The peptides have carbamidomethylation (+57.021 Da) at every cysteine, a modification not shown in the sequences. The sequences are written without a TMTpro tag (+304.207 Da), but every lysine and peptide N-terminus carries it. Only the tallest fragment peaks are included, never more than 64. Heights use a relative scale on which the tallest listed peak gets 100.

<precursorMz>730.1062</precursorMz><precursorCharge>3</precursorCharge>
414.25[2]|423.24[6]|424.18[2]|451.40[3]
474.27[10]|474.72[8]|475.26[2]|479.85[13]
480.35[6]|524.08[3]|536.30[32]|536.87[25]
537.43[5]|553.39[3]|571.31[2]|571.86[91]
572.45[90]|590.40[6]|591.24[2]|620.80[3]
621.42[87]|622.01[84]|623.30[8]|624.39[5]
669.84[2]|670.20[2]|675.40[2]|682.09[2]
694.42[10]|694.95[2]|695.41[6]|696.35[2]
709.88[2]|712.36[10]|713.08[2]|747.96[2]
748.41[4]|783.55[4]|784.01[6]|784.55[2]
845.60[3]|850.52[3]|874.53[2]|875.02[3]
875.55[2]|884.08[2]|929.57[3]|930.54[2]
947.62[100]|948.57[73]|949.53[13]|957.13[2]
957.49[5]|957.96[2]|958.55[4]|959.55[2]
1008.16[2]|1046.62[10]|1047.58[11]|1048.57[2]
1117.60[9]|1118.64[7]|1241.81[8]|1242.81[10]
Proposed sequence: TALPTGLLAVPGVASLFTR
How sure: high, 99%
Mods: only the fixed ones | Formula: C95[13C]7H171N23[15N]2O27 | Monoisotopic mass: 2187.2952 Da | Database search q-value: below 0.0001 | Organism: Streptomyces formicae | Residues the ladder does not order: T1-L3, P4-G6, G12-V13, F17-R19
Ions assigned: 423.24 y3; 536.30 y4; 623.30 y5; 694.42 y6; 850.52 y8; 947.62 y9; 474.27 y9++; 1046.62 y10; 1117.60 y11; 590.40 b3; 845.60 b6; 479.85 b7++; 571.86 b9++; 1241.81 b10; 621.42 b10++; 783.55 b14++; 929.57 y9-H2O; 424.18 y3 isotope; 591.24 b3 isotope; 624.39 y5 isotope; 948.57 y9 isotope; 1118.64 y11 isotope

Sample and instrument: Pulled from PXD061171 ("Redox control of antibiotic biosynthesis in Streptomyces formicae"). Species: Streptomyces formicae. Conditions of this sample: material: whole-cell biomass; medium: SFM agar; time: 5 days growth. Enzyme: trypsin. Note that the data were acquired on Orbitrap Eclipse with CID fragmentation. The fragment scans are low resolution (about ±0.5 m/z).